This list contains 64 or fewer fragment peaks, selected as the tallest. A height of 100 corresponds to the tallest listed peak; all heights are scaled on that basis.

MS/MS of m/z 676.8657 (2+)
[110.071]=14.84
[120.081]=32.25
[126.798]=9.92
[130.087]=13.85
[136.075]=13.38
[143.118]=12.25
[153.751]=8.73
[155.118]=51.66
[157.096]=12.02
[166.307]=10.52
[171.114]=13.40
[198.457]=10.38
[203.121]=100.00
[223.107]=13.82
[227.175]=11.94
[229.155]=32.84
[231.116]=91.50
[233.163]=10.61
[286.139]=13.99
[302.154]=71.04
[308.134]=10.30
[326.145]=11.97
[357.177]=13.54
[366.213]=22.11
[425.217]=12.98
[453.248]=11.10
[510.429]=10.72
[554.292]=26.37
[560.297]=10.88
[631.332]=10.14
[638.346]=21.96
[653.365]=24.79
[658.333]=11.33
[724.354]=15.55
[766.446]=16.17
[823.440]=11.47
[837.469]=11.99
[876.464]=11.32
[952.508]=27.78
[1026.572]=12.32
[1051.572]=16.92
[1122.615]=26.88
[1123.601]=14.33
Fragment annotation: 229.155: y2 +PL; 366.213: y3 +H; 453.248: y4 +S; 554.292: y5 +T; 653.365: y6 +V; 766.446: y7 +L; 952.508: y9 +DA; 1051.572: y10 +V; 1122.615: y11 +A; 231.116: b2 +VM; 302.154: b3 +A; 203.121: a2; 143.118: int. AV-CO; 171.114: int. AV; 286.139: int. AVD; 308.134: int. TSH-H2O; 326.145: int. TSH; 357.177: int. AVDA; 425.217: int. VTSH; 110.071: immonium H
What it could be:
1) VMAVDALVTSHPL 0.99
Molecular formula: C60H101N15O18S
Intensity explained: 63%
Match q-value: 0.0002
Specificity: one end was not made by the enzyme
Order taken from the database: V1-M2, D5-A6, P12-L13

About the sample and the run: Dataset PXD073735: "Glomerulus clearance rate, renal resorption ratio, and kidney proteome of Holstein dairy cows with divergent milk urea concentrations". The analysed material came from Bos taurus. Sample conditions: strain: German Holstein; material: kidney cortex and medulla; medium: total mixed ration, 15% crude protein. Protein cleavage by trypsin. MS/MS acquired on Q Exactive HF.